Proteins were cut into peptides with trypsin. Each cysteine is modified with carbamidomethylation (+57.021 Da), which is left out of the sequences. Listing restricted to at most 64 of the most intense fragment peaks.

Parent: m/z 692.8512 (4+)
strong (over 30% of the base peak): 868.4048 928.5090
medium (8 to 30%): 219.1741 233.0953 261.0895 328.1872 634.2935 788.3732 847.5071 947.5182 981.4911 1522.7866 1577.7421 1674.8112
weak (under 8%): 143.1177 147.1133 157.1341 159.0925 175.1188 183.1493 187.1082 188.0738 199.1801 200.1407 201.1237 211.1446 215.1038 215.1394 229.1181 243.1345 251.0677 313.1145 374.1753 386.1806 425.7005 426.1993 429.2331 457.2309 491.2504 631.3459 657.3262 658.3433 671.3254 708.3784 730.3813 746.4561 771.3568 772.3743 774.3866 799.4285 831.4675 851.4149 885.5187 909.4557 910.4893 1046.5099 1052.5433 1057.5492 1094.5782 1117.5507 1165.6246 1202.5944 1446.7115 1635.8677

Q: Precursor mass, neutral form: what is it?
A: 2767.376 Da, obtained as 4 × (m/z − 1.00728).

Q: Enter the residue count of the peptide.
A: Length: 24 residues.

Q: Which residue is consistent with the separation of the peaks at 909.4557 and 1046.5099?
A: The gap amounts to 137.0542; the matching residue is histidine (H) at residue mass 137.0589.

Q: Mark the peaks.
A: y1 = 175.1188, y5 = 634.2935, y6 = 771.3568, y6^2+ = 386.1806, y7 = 868.4048, y8 = 981.4911, y8^2+ = 491.2504, y9 = 1094.5782, y17^3+ = 658.3433, b2 = 261.0895, b3 = 374.1753, b8 = 909.4557, b9 = 1046.5099, b10 = 1117.5507, b13 = 1446.7115, b14^2+ = 788.3732, b15 = 1674.8112, y7-H2O^2+ = 425.7005, y7-NH3^2+ = 426.1993, b12-H2O^2+ = 657.3262, a2 = 233.0953, IP-CO internal = 183.1493, VD-CO internal = 187.1082, EV-CO internal = 201.1237, IP internal = 211.1446, VD internal = 215.1038, LT internal = 215.1394, EV internal = 229.1181, EI internal = 243.1345, IVD internal = 328.1872, EIVD internal = 457.2309, imm(W) = 159.0925

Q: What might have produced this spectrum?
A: MEIVDHALHALTDEVIIPHSGWER [0.99]

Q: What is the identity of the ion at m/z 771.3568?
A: The signal at m/z 771.3568 is annotated y6: the last 6 residues (HSGWER), charge 1+.

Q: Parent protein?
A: Catenin delta-1 (CTNND1, O60716), residues 487 to 510.